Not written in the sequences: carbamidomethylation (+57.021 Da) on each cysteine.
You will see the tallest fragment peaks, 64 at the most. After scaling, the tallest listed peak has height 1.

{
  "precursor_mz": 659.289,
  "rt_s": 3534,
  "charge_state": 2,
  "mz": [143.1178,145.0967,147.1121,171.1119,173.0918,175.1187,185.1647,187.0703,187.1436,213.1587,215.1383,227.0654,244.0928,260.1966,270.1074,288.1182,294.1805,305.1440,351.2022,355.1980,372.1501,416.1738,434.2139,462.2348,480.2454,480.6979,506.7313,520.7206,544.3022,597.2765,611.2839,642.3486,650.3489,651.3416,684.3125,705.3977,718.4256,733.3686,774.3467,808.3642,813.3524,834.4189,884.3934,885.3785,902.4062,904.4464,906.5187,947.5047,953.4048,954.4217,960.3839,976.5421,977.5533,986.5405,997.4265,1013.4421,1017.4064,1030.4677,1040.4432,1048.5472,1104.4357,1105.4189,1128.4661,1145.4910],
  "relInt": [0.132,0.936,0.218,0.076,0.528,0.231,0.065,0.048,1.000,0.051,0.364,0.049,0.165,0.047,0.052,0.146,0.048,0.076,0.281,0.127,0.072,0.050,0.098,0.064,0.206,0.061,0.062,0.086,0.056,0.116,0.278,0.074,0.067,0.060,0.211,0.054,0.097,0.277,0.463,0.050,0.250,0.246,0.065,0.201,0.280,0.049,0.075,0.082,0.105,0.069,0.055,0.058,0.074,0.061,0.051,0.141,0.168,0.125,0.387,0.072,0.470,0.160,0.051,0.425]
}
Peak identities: 147.1121 y1 +K | 294.1805 y2 +F | 351.2022 y3 +G | 480.2454 y4 +E | 611.2839 y5 +M | 774.3467 y6 +Y | 902.4062 y7 +Q | 1030.4677 y8 +Q | 1145.4910 y9 +D | 173.0918 b2 +TA | 288.1182 b3 +D | 416.1738 b4 +Q | 462.2348 y4-H2O | 884.3934 y7-H2O | 885.3785 y7-NH3 | 1013.4421 y8-NH3 | 506.7313 y8-H2O++ | 1128.4661 y9-NH3 | 270.1074 b3-H2O | 145.0967 a2 | 187.0703 internal AD | 244.0928 internal DQ | 372.1501 internal DQQ
Plausible peptides:
1. TADQQYMEGFK - 99%
Elemental formula: C57H84N14O20S
Theoretical neutral mass: 1316.5707 Da
Matched intensity: 45%
Cleavages seen: 9 of 10
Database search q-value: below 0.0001
Protein: Hsp90 co-chaperone Cdc37 (Cdc37, A0A9J7GWX8)
Protein's organism: Cricetulus griseus
Neutral mass: 1316.563 Da

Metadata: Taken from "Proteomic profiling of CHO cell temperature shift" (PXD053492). organism=Cricetulus griseus. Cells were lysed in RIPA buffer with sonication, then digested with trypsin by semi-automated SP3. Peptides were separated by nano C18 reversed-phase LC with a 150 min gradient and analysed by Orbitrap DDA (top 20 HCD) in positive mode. Sample details: strain: CHO-K1 (monoclonal antibody producing); material: cells; medium: SFM-II; treatment: temperature shift to 31 °C. Protein digestion was performed with trypsin. The instrument was Orbitrap Eclipse, and the fragmentation method was HCD.